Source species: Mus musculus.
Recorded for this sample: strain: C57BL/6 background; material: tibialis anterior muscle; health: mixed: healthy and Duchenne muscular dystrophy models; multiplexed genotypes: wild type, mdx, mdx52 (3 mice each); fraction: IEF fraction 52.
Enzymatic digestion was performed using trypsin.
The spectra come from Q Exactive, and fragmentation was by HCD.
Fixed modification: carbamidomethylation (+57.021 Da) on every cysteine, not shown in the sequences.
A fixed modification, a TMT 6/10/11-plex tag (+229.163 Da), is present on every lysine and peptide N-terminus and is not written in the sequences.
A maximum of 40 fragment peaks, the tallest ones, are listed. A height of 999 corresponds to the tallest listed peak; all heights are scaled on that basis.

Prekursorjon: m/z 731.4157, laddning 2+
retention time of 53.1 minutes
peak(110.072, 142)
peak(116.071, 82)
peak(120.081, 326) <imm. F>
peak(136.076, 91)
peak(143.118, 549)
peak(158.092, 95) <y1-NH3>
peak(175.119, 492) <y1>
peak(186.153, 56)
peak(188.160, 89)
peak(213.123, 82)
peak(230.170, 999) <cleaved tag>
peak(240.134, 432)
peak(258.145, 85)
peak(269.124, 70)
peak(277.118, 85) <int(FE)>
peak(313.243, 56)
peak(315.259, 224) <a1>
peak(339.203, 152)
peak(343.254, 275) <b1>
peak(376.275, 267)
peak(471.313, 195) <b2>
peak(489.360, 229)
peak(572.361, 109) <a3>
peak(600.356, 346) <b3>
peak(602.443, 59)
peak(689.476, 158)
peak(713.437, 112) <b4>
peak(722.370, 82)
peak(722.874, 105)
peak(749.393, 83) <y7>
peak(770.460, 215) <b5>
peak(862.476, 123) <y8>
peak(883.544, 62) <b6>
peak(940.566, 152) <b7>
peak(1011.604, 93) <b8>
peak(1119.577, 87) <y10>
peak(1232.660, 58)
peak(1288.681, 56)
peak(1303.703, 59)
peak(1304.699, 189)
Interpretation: LQEIGLGAFER - confident, 99%
Modified residues: only the fixed ones
Elemental formula: C63[13C]4H109N16[15N]O19
Intensity explained: 56%
Backbone bonds with an ion: 9 of 10
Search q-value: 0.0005
From protein: Echinoderm microtubule-associated protein-like 3 (Eml3, Q8VC03)
Location: 351-361
Organism: Mus musculus